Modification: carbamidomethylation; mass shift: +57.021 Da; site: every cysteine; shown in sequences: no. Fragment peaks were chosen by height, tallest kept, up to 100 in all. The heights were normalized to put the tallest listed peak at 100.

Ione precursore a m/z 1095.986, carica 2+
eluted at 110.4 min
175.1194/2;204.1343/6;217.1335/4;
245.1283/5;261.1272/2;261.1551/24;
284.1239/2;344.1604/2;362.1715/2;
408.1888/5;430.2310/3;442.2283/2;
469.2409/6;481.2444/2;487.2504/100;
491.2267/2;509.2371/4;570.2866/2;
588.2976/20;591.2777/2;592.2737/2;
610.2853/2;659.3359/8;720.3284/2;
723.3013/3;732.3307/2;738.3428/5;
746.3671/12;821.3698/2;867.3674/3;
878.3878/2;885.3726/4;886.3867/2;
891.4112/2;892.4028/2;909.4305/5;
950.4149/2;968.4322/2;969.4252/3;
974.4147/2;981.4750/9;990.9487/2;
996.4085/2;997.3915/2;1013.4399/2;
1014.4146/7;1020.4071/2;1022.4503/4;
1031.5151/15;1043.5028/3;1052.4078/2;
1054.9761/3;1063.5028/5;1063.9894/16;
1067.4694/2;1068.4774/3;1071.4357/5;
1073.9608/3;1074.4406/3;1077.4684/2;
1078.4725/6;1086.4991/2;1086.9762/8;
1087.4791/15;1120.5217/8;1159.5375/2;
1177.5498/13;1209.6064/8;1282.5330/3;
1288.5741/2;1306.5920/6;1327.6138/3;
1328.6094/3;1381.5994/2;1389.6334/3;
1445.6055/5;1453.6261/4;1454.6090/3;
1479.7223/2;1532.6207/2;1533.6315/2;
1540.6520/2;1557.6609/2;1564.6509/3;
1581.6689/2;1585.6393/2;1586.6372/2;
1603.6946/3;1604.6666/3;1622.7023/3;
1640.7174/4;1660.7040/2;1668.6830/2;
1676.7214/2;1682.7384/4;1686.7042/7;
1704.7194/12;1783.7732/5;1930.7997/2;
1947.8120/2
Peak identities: no ion series assigned
Possible peptides: no peptide assigned
Measured neutral mass: 2189.957 Da

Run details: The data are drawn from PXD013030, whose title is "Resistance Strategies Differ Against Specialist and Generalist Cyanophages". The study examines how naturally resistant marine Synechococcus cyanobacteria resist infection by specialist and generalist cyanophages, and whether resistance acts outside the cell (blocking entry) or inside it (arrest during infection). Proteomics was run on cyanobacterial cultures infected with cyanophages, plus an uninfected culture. Experimental condition: organism: Synechococcus; treatment: cyanophage infection. Digestion was done with trypsin. The fragmentation method was HCD, and the measurements were made on Q Exactive.